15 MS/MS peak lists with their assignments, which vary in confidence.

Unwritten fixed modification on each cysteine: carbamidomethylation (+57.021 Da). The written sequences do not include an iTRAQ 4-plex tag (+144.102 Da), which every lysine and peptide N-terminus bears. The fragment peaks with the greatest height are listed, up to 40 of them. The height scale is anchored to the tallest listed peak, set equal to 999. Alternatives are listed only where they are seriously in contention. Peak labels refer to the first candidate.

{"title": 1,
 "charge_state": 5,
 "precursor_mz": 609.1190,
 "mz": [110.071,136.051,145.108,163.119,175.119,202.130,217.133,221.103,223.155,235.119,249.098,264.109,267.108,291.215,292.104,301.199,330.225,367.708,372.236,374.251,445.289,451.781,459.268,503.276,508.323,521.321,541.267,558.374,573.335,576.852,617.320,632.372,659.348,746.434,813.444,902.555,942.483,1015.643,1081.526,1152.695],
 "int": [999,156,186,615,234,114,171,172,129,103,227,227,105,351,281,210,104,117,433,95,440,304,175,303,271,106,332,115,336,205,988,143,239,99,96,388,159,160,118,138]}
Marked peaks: 110.07 Imm-H; 617.32 b5; 372.24 b3; 902.56 y7; 573.34 y5; 451.78 y7(2+); 503.28 b4; 508.32 y8(2+); 175.12 y1; 301.20 b2; 576.85 y9(2+); 145.11 intact tag; 1015.64 y8; 942.48 b8; 632.37 y10-NH3(2+); 1152.70 y9; 202.13 b1; 330.23 int. GK; 813.44 b7
Match: GVAMNPVEH(ox)PFGGGNHQHIGKPSTIR - very weak or GVAMNPVEHPFGGGNH(ox)QHIGKPSTIR - very weak or GVAMNPVEHP(ox)FGGGNHQHIGKPSTIR - very weak
Neutral mass: 3040.559 Da

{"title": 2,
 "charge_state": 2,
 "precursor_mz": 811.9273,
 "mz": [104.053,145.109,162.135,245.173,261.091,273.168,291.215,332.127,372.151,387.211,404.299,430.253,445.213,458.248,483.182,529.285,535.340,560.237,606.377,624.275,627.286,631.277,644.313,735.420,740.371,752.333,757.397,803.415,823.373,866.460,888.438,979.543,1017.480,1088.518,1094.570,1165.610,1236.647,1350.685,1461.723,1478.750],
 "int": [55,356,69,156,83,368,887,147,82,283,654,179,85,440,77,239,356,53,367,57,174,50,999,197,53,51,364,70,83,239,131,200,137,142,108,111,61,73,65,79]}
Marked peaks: 644.31 b5; 291.22 y1; 404.30 y2; 458.25 b3; 273.17 b1; 606.38 y4; 757.40 b6; 145.11 intact tag; 535.34 y3; 387.21 b2; 866.46 y6; 529.29 b4; 979.54 y7; 735.42 y5; 430.25 a3; 627.29 b5-NH3; 245.17 a1; 332.13 int. MEA; 1088.52 b9; 1017.48 b8; 888.44 b7; 1165.61 y9; 1094.57 y8; 445.21 int. IMEA; 261.09 int. ME; 372.15 int. NAAD; 1350.69 y11; 803.42 p-NH3(2+); 1236.65 y10; 104.05 Imm-M; 740.37 b6-NH3
Match: QNAADIMEAMLK - very strong
Molecular formula: C63[13C]6H119N17[15N]2O21S2
Calculated mass: 1621.8411 Da
Precursor error: -0.7 ppm
Explained intensity: 93%
Bond coverage: 11 of 11
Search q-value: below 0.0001
Neutral mass: 1621.840 Da

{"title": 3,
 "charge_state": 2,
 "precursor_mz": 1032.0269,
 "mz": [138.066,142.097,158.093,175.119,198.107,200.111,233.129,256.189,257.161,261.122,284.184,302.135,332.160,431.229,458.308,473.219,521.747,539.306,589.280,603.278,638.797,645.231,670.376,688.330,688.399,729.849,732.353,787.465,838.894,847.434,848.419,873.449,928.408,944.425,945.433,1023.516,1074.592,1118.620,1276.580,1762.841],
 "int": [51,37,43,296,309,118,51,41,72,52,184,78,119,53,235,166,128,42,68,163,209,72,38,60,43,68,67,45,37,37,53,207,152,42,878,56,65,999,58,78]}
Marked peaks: 1118.62 y10; 945.43 b7; 175.12 y1; 458.31 y4; 638.80 b10(2+); 603.28 b9(2+); 928.41 b7-NH3; 521.75 b8(2+); 332.16 int. PYA; 1762.84 y16; 302.14 int. TEA; 645.23 int. PSANCD; 257.16 y2-NH3; 729.85 b12-H2O(2+); 688.33 b11(2+); 1276.58 b10; 1023.52 p-NH3(2+); 431.23 int. PYAV; 261.12 int. PY; 233.13 int. PY-CO; 787.47 y7; 688.40 y6; 158.09 y1-NH3; 539.31 b4-NH3; 670.38 b5; 838.89 b14(2+)
Match: RPSANCDPYAVTEAIVR - very strong
Molecular formula: C85[13C]3H143N26[15N]O28S
Calculated mass: 2062.0388 Da
Precursor error: +0.2 ppm
Explained intensity: 74%
Bond coverage: 10 of 16
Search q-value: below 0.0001
Neutral mass: 2062.039 Da

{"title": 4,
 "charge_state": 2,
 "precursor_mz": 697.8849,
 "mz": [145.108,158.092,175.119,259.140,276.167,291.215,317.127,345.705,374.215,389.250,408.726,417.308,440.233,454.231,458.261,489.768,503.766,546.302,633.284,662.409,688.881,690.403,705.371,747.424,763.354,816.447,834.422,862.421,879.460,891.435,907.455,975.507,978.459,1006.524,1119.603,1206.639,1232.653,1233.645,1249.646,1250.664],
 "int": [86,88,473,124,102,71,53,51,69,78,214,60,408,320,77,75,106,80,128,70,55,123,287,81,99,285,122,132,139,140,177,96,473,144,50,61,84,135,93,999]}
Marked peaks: 978.46 y9; 175.12 y1; 454.23 b6(2+); 705.37 y6; 907.46 b6; 1006.52 b7; 891.44 y8; 879.46 a6; 259.14 y2-NH3; 690.40 b4; 834.42 y7; 503.77 b7(2+); 276.17 y2; 158.09 y1-NH3; 145.11 intact tag; 747.42 b5; 389.25 y3; 662.41 a4; 374.22 b5(2+); 417.31 b1; 688.88 p-H2O(2+); 317.13 int. GCV; 1119.60 b8
Match: KSGEGCVITR - very strong
Molecular formula: C52[13C]6H103N17[15N]2O18S
Calculated mass: 1393.7591 Da
Precursor error: -2.8 ppm
Explained intensity: 53%
Bond coverage: 9 of 9
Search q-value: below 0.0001
Neutral mass: 1393.755 Da

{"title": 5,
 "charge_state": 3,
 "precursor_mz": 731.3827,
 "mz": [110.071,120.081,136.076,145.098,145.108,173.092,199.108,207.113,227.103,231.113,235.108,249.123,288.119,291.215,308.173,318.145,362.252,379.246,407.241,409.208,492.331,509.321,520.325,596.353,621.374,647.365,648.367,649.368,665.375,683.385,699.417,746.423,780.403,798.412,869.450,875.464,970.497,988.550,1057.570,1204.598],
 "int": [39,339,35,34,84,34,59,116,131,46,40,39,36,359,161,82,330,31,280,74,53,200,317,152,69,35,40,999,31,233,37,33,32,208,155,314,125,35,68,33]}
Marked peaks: 649.37 b4; 291.22 y1; 120.08 Imm-F; 362.25 y2; 520.33 b3; 875.46 b6; 407.24 b2; 683.39 y5; 798.41 y6; 509.32 y3; 308.17 b1; 869.45 y7; 596.35 y4; 227.10 int. EP; 970.50 y8; 207.11 int. SF-CO; 145.11 intact tag; 621.37 a4; 1057.57 b8-H2O; 199.11 int. EP-CO; 492.33 a3; 231.11 int. FT-H2O; 235.11 int. SF; 249.12 int. FT; 288.12 int. TAD; 988.55 b7; 136.08 Imm-Y; 173.09 int. TA; 145.10 int. TA-CO; 1204.60 y10; 746.42 b5; 780.40 y6-H2O; 379.25 a2; 665.38 y5-H2O
Match: YVLEPEISFTADSSFAK - very strong
Molecular formula: C96[13C]6H154N20[15N]2O31
Calculated mass: 2191.1292 Da
Precursor error: -1.4 ppm
Explained intensity: 94%
Bond coverage: 15 of 16
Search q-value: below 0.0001
Neutral mass: 2191.126 Da

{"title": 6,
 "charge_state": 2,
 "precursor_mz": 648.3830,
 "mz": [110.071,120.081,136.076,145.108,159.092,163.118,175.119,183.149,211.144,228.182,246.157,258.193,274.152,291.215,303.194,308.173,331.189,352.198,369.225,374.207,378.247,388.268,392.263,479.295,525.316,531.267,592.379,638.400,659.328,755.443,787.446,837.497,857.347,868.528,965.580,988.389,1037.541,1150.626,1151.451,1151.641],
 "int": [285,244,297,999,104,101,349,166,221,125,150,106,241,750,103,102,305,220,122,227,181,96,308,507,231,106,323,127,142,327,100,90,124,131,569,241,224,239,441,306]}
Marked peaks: 145.11 intact tag; 291.22 y1; 965.58 y7; 479.30 y3; 755.44 y5; 592.38 y4; 392.26 y2; 331.19 b1; 136.08 Imm-Y; 374.21 int. PLY; 868.53 y6; 159.09 Imm-W; 303.19 a1
Match: WPLYLSTK - very strong
Molecular formula: C58[13C]6H98N12[15N]2O14
Calculated mass: 1294.7529 Da
Precursor error: -1.1 ppm
Explained intensity: 49%
Bond coverage: 7 of 7
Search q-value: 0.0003
Neutral mass: 1294.751 Da

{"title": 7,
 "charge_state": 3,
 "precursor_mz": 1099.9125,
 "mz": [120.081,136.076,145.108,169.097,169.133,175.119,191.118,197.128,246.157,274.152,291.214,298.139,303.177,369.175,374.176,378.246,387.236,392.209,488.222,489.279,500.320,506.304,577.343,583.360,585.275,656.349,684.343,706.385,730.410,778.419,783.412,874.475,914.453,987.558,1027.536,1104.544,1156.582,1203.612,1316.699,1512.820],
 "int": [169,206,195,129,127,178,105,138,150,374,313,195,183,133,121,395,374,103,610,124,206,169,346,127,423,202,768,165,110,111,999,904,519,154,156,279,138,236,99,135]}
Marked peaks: 387.24 b2; 274.15 b1; 1104.54 y10; 1203.61 y11; 500.32 b3; 136.08 Imm-Y; 145.11 intact tag; 303.18 y2; 175.12 y1; 120.08 Imm-F; 246.16 a1; 1512.82 y14; 583.36 b4-H2O; 778.42 b11(2+); 730.41 b5; 1316.70 y12
Match: ELLTEFGYKGEETPVIVGSALCALEQR - strong
Molecular formula: C141[13C]6H237N35[15N]2O46S
Calculated mass: 3296.7206 Da
Precursor error: -1.5 ppm
Explained intensity: 30%
Bond coverage: 11 of 26
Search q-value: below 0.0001
Neutral mass: 3296.716 Da

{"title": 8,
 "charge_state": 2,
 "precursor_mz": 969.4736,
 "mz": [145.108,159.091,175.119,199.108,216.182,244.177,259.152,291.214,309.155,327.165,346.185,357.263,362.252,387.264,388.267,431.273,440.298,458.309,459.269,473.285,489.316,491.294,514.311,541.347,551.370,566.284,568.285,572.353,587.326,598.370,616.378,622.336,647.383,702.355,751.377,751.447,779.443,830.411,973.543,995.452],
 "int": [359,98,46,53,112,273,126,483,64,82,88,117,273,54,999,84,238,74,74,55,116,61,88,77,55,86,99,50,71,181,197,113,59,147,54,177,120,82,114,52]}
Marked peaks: 291.21 y1; 145.11 intact tag; 362.25 y2; 702.36 b5; 259.15 b1; 622.34 y4; 346.19 b2; 431.27 a3; 830.41 b6; 459.27 b3; 587.33 b4; 491.29 y3; 473.29 y3-H2O; 751.38 y5; 995.45 y7
Match: NSLQDQLDEEMEAK - very strong
Molecular formula: C74[13C]6H132N20[15N]2O31S
Calculated mass: 1936.9292 Da
Precursor error: +1.8 ppm
Explained intensity: 37%
Bond coverage: 12 of 13
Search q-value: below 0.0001
Neutral mass: 1936.933 Da

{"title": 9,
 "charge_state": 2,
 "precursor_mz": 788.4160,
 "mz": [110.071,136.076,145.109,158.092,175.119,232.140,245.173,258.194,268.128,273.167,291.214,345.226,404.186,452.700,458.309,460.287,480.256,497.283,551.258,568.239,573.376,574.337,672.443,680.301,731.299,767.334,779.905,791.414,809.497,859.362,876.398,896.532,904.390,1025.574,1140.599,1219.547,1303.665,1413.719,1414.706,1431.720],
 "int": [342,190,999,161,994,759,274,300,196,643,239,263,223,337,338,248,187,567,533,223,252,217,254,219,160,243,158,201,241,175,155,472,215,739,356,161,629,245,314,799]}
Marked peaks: 145.11 intact tag; 175.12 y1; 1025.57 y9; 273.17 b1; 1303.67 y11; 551.26 b3; 896.53 y8; 1140.60 y10; 110.07 Imm-H; 452.70 b6(2+); 245.17 a1; 672.44 y6; 573.38 y5; 460.29 y4; 767.33 b5; 809.50 y7; 680.30 b4; 904.39 b6; 136.08 Imm-Y; 158.09 y1-NH3; 779.91 p-NH3(2+); 876.40 a6
Match: QYDESHVITALR - very strong
Molecular formula: C66[13C]3H110N19[15N]O22
Calculated mass: 1574.8175 Da
Precursor error: -0.0 ppm
Explained intensity: 61%
Bond coverage: 9 of 11
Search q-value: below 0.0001
Neutral mass: 1574.817 Da

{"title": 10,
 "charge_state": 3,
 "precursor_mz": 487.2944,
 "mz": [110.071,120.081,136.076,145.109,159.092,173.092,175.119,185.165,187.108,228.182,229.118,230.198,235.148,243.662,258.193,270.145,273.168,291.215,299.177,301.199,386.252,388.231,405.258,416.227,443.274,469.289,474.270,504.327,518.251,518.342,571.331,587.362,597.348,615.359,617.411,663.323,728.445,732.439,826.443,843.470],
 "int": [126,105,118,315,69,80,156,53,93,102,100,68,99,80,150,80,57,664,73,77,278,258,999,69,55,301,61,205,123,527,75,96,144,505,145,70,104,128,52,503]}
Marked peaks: 405.26 y2; 291.22 y1; 518.34 y3; 615.36 b4; 843.47 b6; 145.11 intact tag; 469.29 b3-H2O; 386.25 b2; 388.23 y2-NH3; 258.19 b1; 617.41 y4; 597.35 b4-H2O; 732.44 y5; 728.45 b5; 229.12 int. ID; 587.36 a4; 230.20 a1; 826.44 b6-NH3
Match: IQTQIDVINK - very strong
Molecular formula: C59[13C]6H114N16[15N]2O19
Calculated mass: 1458.8650 Da
Precursor error: -2.5 ppm
Explained intensity: 72%
Bond coverage: 8 of 9
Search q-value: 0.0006
Neutral mass: 1458.861 Da

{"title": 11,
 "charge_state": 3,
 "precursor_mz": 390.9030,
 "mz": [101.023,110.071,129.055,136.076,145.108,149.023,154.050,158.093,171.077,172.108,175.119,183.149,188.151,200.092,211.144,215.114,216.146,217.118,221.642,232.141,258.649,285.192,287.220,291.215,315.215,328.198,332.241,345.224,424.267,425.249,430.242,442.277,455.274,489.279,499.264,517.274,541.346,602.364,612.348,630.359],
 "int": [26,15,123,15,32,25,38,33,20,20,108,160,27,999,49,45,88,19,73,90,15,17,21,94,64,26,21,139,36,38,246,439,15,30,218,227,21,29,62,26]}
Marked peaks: 442.28 y4; 430.24 b3; 517.27 b4; 499.26 b4-H2O; 183.15 int. PI-CO; 345.22 y3; 175.12 y1; 232.14 y2; 216.15 b1; 221.64 y4(2+); 315.22 b2; 612.35 b5-H2O; 211.14 int. PI; 215.11 y2-NH3; 425.25 y4-NH3; 424.27 y4-H2O; 158.09 y1-NH3; 145.11 intact tag; 489.28 a4; 602.36 a5; 188.15 a1; 328.20 y3-NH3; 630.36 b5; 287.22 a2; 541.35 y5
Match: AVDSLVPIGR - very strong
Molecular formula: C49[13C]3H91N14[15N]O15
Calculated mass: 1169.6890 Da
Precursor error: -1.6 ppm
Explained intensity: 61%
Bond coverage: 9 of 9
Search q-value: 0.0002
Neutral mass: 1169.687 Da

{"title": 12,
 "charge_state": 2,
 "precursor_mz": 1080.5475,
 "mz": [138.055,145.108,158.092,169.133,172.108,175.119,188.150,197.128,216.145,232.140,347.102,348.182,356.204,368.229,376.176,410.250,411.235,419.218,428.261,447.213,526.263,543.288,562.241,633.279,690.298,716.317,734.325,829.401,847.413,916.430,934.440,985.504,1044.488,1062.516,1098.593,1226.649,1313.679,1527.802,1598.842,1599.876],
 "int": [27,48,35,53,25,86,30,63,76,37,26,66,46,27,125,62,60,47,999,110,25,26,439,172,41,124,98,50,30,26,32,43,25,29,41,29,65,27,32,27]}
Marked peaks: 428.26 y4; 562.24 b4; 633.28 b5; 376.18 b2; 716.32 b6-H2O; 447.21 b3; 734.33 b6; 175.12 y1; 216.15 b1; 348.18 a2; 1313.68 y12; 197.13 int. PV; 410.25 y4-H2O; 411.24 y4-NH3; 169.13 int. PV-CO; 829.40 b7-H2O; 145.11 intact tag; 419.22 a3; 985.50 y9; 1098.59 y10; 232.14 y2; 158.09 y1-NH3; 1598.84 y15; 934.44 b8; 188.15 a1; 847.41 b7; 1226.65 y11; 1527.80 y14; 347.10 int. CAD; 543.29 y5; 916.43 b8-H2O; 526.26 y5-NH3; 1044.49 b9-H2O
Match: ACADATLSQITNNIDPVGR - very strong
Molecular formula: C86[13C]3H150N27[15N]O32S
Calculated mass: 2159.0763 Da
Precursor error: +1.9 ppm
Explained intensity: 94%
Bond coverage: 14 of 18
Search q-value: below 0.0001
Neutral mass: 2159.080 Da

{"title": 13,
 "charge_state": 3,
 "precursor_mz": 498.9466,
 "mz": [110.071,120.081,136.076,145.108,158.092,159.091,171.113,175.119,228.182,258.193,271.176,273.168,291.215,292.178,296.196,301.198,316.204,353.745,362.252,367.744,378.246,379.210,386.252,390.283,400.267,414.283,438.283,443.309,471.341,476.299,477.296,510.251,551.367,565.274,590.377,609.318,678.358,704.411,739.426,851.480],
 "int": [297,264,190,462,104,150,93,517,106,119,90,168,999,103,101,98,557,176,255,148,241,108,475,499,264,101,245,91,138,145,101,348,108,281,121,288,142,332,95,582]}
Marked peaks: 291.22 y1; 145.11 intact tag; 704.41 y5; 565.27 b3; 362.25 y2; 136.08 Imm-Y; 678.36 b4
Match: YQELINDIAK - strong
Molecular formula: C62[13C]6H111N15[15N]2O20
Calculated mass: 1493.8333 Da
Precursor error: -10.3 ppm
Explained intensity: 27%
Bond coverage: 5 of 9
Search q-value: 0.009
Neutral mass: 1493.818 Da

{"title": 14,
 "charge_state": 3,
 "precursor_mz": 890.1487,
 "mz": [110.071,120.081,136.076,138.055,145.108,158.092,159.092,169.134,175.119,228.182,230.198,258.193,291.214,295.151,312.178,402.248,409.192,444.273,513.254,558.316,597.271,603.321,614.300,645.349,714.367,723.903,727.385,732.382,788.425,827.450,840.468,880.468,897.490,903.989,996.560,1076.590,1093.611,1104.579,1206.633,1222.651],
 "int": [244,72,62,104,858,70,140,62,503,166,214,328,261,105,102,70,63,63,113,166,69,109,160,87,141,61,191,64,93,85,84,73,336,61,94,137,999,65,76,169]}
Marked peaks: 1093.61 y10; 145.11 intact tag; 175.12 y1; 897.49 y8; 258.19 b1; 110.07 Imm-H; 230.20 a1; 727.39 y6; 1222.65 y11; 558.32 b3; 614.30 y5; 714.37 b5-H2O; 159.09 Imm-W; 1076.59 y10-NH3; 513.25 y4; 603.32 y11-NH3(2+); 295.15 y2-NH3; 312.18 y2; 996.56 y9; 788.43 b11(2+); 645.35 b4; 827.45 b6-H2O; 840.47 y7; 880.47 y8-NH3; 158.09 y1-NH3; 402.25 int. KE; 597.27 y5-NH3; 1104.58 y19-NH3(2+); 732.38 b5; 444.27 b2; 409.19 y3-NH3; 723.90 b10(2+); 903.99 y15-NH3(2+)
Match: IWNSSLQSNKEPVGILTSNHR - very strong
Molecular formula: C111[13C]6H190N34[15N]2O35
Calculated mass: 2667.4336 Da
Precursor error: -3.5 ppm
Explained intensity: 88%
Bond coverage: 15 of 20
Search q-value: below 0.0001
Neutral mass: 2667.424 Da

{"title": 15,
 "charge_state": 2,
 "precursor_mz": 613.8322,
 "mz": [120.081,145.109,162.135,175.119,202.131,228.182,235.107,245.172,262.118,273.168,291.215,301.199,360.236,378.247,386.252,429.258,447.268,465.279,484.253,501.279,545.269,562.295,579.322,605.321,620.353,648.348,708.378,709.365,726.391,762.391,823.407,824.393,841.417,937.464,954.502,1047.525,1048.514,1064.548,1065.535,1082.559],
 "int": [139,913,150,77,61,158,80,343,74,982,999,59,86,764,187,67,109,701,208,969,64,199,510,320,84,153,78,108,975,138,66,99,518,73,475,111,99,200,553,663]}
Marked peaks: 291.22 y1; 273.17 b1; 726.39 y5; 501.28 b3; 145.11 intact tag; 378.25 y2; 465.28 y3; 841.42 y6; 579.32 y4; 954.50 y7; 245.17 a1; 605.32 p-NH3(2+); 484.25 b3-NH3; 562.30 y4-NH3; 386.25 b2; 648.35 b4; 120.08 Imm-F; 762.39 b5; 447.27 y3-H2O; 709.37 y5-NH3; 824.39 y6-NH3; 360.24 y2-H2O; 620.35 a4; 708.38 y5-H2O; 262.12 int. FN; 823.41 y6-H2O
Match: QLDFNSSK - very strong
Molecular formula: C48[13C]6H87N13[15N]2O17
Calculated mass: 1225.6546 Da
Precursor error: -3.9 ppm
Explained intensity: 81%
Bond coverage: 7 of 7
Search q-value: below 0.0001
Neutral mass: 1225.650 Da

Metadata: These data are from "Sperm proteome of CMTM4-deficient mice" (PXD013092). Species of origin: Mus musculus. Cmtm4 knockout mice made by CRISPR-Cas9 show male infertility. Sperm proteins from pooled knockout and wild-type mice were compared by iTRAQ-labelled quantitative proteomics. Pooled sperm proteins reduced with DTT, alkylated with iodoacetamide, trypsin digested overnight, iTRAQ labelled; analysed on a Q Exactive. The sample: material: sperm; itraq mix: Cmtm4 knockout and wild type. Digested with trypsin. The spectra were recorded on Q Exactive.